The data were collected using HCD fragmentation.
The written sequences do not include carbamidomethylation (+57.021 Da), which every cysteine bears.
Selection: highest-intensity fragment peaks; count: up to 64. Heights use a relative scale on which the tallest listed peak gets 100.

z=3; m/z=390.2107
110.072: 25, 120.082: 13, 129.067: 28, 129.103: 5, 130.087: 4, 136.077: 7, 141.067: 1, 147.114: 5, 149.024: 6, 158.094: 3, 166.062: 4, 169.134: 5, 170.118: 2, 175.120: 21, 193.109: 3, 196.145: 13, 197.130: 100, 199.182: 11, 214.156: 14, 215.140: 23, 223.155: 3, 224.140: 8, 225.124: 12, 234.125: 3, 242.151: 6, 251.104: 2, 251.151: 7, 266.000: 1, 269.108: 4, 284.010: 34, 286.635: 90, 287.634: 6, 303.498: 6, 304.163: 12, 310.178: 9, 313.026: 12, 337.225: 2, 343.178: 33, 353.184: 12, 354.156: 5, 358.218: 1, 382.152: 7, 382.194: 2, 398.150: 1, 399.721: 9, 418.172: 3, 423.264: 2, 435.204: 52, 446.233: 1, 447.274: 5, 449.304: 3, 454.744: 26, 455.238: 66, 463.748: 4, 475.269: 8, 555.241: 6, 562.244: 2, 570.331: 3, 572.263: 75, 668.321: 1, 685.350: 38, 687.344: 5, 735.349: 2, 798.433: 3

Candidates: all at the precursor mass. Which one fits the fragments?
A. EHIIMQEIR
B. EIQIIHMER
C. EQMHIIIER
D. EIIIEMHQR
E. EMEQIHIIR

The answer is B.

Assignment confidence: near certain
Peak identities: 110.072 H immonium | 158.094 y1-NH3 | 175.120 y1 | 214.156 internal IQ-CO | 215.140 a2 | 223.155 internal IH-CO | 225.124 b2-H2O | 242.151 internal IQ | 251.151 internal IH | 269.108 internal HM | 286.635 y4 2+ | 304.163 y2 | 343.178 y5 2+ | 353.184 b3-H2O | 382.194 internal IHM | 398.150 internal HME | 399.721 y6 2+ | 435.204 y3 | 454.744 y7-H2O 2+ | 455.238 y7-NH3 2+ | 463.748 y7 2+ | 555.241 y4-NH3 | 572.263 y4 | 668.321 y5-NH3 | 685.350 y5 | 798.433 y6